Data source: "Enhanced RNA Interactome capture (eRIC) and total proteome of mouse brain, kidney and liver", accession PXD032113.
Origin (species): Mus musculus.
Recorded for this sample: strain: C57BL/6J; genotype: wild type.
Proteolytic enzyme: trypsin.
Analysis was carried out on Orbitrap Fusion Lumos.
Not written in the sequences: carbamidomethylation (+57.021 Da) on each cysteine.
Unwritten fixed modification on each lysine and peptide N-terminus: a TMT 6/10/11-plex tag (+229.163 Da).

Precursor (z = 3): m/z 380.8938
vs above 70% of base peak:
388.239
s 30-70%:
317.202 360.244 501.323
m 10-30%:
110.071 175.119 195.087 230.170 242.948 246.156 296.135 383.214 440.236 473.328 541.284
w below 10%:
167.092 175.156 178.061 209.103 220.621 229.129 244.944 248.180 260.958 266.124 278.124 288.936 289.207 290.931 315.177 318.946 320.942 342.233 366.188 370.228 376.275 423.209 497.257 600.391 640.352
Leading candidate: SALVTGHAR
Probability correct: 99%
Modifications: only the fixed ones
Molecular formula: C46[13C]4H86N15[15N]O14
Calculated monoisotopic mass: 1139.6614 Da
Precursor mass error: -1.6 ppm
Explained intensity: 88%
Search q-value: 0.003
Precursor neutral mass: 1139.660 Da
Stretches of unproven order: none
Marked peaks:
ion	m/z
immonium H	110.071
internal GH-CO	167.092
y1	175.119
internal GH	195.087
internal HA	209.103
y4++	220.621
y2-NH3	229.129
cleaved tag	230.170
y2	246.156
internal GHA	266.124
internal TGH-H2O	278.124
a1	289.207
internal TGH	296.135
b1	317.202
a2	360.244
y3-NH3	366.188
b2-H2O	370.228
y3	383.214
b2	388.239
y4-NH3	423.209
y4	440.236
a3	473.328
b3	501.323
y5	541.284
b4	600.391
y6	640.352